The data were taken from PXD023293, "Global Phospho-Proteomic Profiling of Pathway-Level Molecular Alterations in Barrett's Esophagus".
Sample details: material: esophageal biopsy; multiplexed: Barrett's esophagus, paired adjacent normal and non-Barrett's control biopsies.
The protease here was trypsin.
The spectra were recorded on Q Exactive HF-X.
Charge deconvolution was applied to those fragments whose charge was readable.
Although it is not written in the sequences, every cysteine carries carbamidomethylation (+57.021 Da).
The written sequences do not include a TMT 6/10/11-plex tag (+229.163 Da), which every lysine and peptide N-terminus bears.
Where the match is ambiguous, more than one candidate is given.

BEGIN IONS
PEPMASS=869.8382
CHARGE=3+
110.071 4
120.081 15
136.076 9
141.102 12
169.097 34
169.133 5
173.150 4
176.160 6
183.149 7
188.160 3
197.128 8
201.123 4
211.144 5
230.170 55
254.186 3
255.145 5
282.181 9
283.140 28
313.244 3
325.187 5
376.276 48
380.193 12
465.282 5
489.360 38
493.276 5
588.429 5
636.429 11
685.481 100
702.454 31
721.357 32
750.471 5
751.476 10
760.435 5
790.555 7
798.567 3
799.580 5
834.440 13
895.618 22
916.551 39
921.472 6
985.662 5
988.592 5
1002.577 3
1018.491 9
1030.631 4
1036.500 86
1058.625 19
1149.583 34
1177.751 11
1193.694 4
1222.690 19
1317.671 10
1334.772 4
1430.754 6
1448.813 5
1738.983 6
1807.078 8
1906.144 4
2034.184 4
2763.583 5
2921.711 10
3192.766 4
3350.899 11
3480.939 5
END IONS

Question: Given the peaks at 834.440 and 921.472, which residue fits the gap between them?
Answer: Taking the difference yields 87.032, in agreement with serine (S), residue mass 87.032.

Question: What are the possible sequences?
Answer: TSSTDLSDIPALPANPIPVIK (99%)

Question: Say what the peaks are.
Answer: 141.102 is int(PA-CO), 169.097 is int(PA), 169.133 is int(PV-CO), 183.149 is int(IP-CO), 197.128 is int(PV), 201.123 is int(LS), 211.144 is int(IP), 230.170 is whole tag, 282.181 is int(IPA), 283.140 is int(PAN), 325.187 is int(NPI), 376.276 is y1, 380.193 is int(PANP), 489.360 is y2, 493.276 is int(PANPI), 588.429 is y3, 685.481 is y4, 721.357 is b5, 798.567 is y5, 834.440 is b6, 895.618 is y6, 921.472 is b7, 1018.491 is b8-H2O, 1036.500 is b8, 1149.583 is b9, 1177.751 is y9, 1317.671 is b11, 1430.754 is b12

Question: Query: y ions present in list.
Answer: y1, y2, y3, y4, y5, y6 and y9.